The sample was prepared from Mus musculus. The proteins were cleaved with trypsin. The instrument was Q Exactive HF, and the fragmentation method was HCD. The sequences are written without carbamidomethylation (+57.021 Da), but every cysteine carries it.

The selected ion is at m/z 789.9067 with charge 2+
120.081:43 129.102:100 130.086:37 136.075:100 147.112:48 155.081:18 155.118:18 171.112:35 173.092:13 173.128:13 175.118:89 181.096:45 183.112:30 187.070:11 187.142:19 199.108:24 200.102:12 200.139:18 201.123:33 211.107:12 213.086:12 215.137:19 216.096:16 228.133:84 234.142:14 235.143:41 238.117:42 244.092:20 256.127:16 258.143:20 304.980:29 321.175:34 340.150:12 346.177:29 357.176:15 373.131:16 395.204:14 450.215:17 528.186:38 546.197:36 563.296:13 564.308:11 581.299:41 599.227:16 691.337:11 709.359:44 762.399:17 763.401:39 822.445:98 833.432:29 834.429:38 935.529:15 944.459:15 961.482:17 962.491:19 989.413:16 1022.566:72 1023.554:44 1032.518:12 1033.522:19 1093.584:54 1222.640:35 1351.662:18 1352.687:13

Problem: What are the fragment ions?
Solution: 175.118: y1, 395.204: y3, 581.299: y5, 709.359: y6, 822.445: y7, 935.529: y8, 1022.566: y9, 1093.584: y10, 1222.640: y11, 1351.662: y12, 228.133: b2, 357.176: b3, 563.296: y5-H2O, 211.107: b2-NH3, 340.150: b3-NH3, 200.139: a2, 373.131: int. NEE, 136.075: Imm-Y

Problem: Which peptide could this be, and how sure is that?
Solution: LNEEASIIQSVGYR [confident, 99%]